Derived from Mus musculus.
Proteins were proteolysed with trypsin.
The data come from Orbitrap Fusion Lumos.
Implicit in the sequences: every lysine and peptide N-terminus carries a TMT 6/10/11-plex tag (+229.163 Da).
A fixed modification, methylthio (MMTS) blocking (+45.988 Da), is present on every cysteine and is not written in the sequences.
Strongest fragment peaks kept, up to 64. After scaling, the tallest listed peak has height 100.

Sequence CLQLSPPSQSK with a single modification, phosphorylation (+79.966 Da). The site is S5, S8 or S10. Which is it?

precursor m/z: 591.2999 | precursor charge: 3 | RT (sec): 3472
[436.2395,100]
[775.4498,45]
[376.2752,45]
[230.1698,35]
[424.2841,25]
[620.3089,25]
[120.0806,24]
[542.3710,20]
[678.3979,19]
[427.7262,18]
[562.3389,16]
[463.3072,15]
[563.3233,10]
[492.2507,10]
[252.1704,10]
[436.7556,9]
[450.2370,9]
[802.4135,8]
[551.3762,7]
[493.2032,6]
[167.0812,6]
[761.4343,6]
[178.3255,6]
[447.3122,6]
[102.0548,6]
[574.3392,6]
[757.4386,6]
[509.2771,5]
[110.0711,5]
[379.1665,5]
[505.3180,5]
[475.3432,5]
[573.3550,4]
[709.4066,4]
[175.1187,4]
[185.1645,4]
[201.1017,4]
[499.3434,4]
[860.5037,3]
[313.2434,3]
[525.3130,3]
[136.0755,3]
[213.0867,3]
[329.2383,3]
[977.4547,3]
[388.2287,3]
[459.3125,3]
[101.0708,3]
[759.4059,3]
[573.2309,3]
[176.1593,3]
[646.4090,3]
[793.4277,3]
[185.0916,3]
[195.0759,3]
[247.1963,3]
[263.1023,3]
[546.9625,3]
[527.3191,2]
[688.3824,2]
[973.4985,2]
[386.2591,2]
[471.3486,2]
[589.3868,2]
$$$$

CLQLS[Phospho]PPSQSK, modified at S5. For y6²⁺ at 436.7556, y4 at 678.3979 and y5 at 775.4498, S5 gives a match and placement on S8 gives none. On the basis of y2 at 463.3072, y4 at 678.3979 and y5 at 775.4498, the site that fits is S5, not S10.

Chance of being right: 99%
Assigned peaks:
imm Q 101.0708
cleaved tag 230.1698
y1 376.2752
b1 379.1665
y5²⁺ 388.2287
y6²⁺ 436.7556
y2 463.3072
b2 492.2507
y3-H2O 573.3550
y3-NH3 574.3392
b3 620.3089
y4 678.3979
y5-H2O 757.4386
y5 775.4498
b5-H3PO4 802.4135